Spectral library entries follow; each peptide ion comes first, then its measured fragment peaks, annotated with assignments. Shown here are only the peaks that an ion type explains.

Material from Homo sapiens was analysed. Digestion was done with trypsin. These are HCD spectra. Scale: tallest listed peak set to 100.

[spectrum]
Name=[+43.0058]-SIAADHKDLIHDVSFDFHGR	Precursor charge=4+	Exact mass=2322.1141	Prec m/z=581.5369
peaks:
> pk 1217.538 8 y10 isotope
> pk 1216.541 7 y10
> pk 1079.484 71 y9
> pk 1062.477 6 y9-17
> pk 964.459 62 y8
> pk 865.394 100 y7
> pk 843.416 14 y14^2+
> pk 778.362 33 y6
> pk 764.385 5 b14-18^2+
> pk 694.336 78 y18^3+ isotope
> pk 694.004 53 y18^3+
> pk 680.337 5 b12^2+
> pk 670.327 6 y17^3+
> pk 638.296 15 b6
> pk 631.292 31 y5
> pk 608.777 47 y10^2+
> pk 608.298 24 y15^3+
> pk 521.004 27 y18^4+ isotope
> pk 520.757 15 y18^4+
> pk 516.268 69 y4
> pk 406.185 7 y10^3+
> pk 395.166 8 int(AADH)
> pk 369.198 45 y3
> pk 352.163 7 int(HDV)
> pk 258.637 70 y4^2+
> pk 232.140 49 y2
> pk 185.103 30 y3^2+
> pk 175.119 15 y1
Probability: 0.99

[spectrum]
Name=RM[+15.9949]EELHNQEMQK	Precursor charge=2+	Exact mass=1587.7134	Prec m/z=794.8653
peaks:
> pk 1314.542 12 b10
> pk 1285.590 2 y10
> pk 1250.551 22 b10-64
> pk 1183.522 13 b9
> pk 1119.515 22 b9-64
> pk 1054.460 7 b8
> pk 1027.491 8 y8
> pk 990.482 14 b8-64
> pk 926.417 11 b7
> pk 914.415 16 y7
> pk 897.395 3 y7-17
> pk 812.369 24 b6
> pk 786.352 12 prec-17^2+
> pk 785.857 4 prec-18^2+
> pk 777.349 44 y6
> pk 762.864 100 prec-64^2+
> pk 760.325 7 y6-17
> pk 759.343 2 y6-18
> pk 748.374 37 b6-64
> pk 721.805 10 b11^2+
> pk 675.316 15 b5
> pk 663.312 11 y5
> pk 657.778 11 b10^2+
> pk 646.288 8 y5-17
> pk 645.298 2 y5-18
> pk 634.302 3 y10-18^2+
> pk 611.319 15 b5-64
> pk 592.264 19 b9^2+
> pk 583.747 3 b9-17^2+
> pk 562.231 16 b4
> pk 535.254 24 y4
> pk 527.738 6 b8^2+
> pk 517.236 7 y4-18
> pk 498.228 17 b4-64
> pk 463.712 2 b7^2+
> pk 433.187 3 b3
> pk 406.213 37 y3
> pk 389.149 7 int(QEM)
> pk 372.151 9 int(NQE)
> pk 369.188 6 b3-64
> pk 304.144 2 b2
> pk 275.171 28 y2
> pk 260.106 14 int(MQ)
> pk 258.144 41 y2-17
> pk 257.161 30 y2-18
> pk 243.109 9 int(NQ)
> pk 147.113 17 y1
> pk 130.086 13 y1-17
> pk 129.102 30 y1-18
> pk 112.087 7 imm R-17
> pk 110.072 13 imm H
Probability: 0.99

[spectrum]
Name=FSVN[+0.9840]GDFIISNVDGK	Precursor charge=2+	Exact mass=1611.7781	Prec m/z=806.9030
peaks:
> pk 1279.623 66 y12
> pk 845.471 29 y8
> pk 732.394 74 y7
> pk 689.842 10 y13^2+
> pk 619.309 44 y6
> pk 603.240 12 b6-18
> pk 532.281 14 y5
> pk 319.162 14 y3
> pk 316.168 14 b3-18
> pk 288.084 8 int(N[+0.9840]GD)
> pk 235.109 28 b2
> pk 217.098 11 b2-18
> pk 207.113 14 a2
> pk 204.135 21 y2
> pk 186.124 8 y2-18
> pk 147.114 52 y1
> pk 130.087 29 y1-17
> pk 129.103 49 y1-18
> pk 120.082 100 imm F
Probability: 0.99

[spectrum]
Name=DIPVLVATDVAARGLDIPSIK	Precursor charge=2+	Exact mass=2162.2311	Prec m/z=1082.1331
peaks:
> pk 1739.001 6 y17
> pk 1720.971 34 b17 isotope
> pk 1719.975 25 b17
> pk 1625.937 22 y16
> pk 1606.887 46 b16
> pk 1526.865 39 y15
> pk 1491.862 15 b15
> pk 1455.828 21 y14
> pk 1378.791 7 b14
> pk 1239.750 14 y12
> pk 1140.683 6 y11
> pk 1024.623 7 y20^2+
> pk 968.075 63 y19^2+
> pk 870.016 6 y17^2+
> pk 637.397 20 b6
> pk 557.368 68 y5
> pk 538.327 25 b5
> pk 444.284 100 y4
> pk 425.243 39 b4
> pk 326.172 23 b3
> pk 310.214 32 int(IPV)
> pk 298.179 11 a3
> pk 260.199 14 y2
> pk 242.152 10 int(VAA)
> pk 229.120 12 b2
> pk 201.125 28 a2
> pk 147.114 29 y1
> pk 130.087 12 y1-17
> pk 129.103 23 y1-18
Probability: 0.99